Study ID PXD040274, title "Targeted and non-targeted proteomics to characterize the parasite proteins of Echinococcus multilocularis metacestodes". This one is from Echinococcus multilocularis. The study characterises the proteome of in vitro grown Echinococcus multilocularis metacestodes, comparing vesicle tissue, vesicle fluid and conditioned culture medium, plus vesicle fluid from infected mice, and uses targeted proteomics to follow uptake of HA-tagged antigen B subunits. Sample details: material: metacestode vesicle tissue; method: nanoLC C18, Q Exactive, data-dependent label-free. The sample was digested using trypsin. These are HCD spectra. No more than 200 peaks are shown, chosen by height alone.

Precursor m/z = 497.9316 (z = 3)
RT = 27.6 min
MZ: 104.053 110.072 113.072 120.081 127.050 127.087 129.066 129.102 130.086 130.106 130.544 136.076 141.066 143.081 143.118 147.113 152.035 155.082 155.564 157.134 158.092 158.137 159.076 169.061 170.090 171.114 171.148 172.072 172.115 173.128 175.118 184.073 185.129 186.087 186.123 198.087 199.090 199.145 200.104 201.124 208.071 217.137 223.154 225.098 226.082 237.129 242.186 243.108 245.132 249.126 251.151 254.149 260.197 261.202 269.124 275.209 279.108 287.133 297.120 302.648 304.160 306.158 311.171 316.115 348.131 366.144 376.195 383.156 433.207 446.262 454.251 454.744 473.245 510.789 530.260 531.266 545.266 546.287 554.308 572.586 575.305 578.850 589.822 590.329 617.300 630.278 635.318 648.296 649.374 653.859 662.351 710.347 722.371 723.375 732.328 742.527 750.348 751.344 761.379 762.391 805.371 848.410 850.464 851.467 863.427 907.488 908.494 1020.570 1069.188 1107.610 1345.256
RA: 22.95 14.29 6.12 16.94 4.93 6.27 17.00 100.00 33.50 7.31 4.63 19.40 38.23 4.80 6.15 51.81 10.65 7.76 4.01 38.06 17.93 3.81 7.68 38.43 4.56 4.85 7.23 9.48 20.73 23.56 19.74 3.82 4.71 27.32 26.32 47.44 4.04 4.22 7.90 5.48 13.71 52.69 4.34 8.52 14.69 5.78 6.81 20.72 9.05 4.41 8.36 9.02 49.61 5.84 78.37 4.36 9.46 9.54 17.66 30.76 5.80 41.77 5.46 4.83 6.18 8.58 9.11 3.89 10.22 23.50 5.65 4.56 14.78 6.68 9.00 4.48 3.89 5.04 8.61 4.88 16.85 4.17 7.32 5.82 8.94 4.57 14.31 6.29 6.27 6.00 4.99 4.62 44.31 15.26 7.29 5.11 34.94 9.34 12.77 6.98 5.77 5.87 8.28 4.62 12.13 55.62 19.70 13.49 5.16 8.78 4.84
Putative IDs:
#1 ANGAASLGKFEGELK [99%]
Elemental formula: C65H106N18O22 | Calculated monoisotopic mass: 1490.7729 Da | Error: +0.0 ppm | Matched intensity: 42% | Bond coverage: 12 of 14 | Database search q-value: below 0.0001 | Neutral mass: 1490.773 Da
Peak identities: 120.081 -> imm F, 129.102 -> y1-H2O, 130.086 -> y1-NH3, 130.106 -> y1-H2O 13C, 147.113 -> y1, 158.092 -> a2, 169.061 -> b2-NH3, 186.087 -> b2, 200.104 -> internal-GAA, 225.098 -> b3-H2O, 226.082 -> b3-NH3, 242.186 -> y2-H2O, 243.108 -> b3, 260.197 -> y2, 261.202 -> y2 13C, 287.133 -> internal-GAAS, 297.120 -> b4-NH3, 316.115 -> internal-EGE, 446.262 -> y4, 454.251 -> y8++, 510.789 -> y9++, 554.308 -> y10++, 575.305 -> y5, 589.822 -> y11++, 590.329 -> y11++ 13C, 653.859 -> y13++, 722.371 -> y6, 723.375 -> y6 13C, 850.464 -> y7, 851.467 -> y7 13C, 907.488 -> y8, 908.494 -> y8 13C, 1020.570 -> y9, 1107.610 -> y10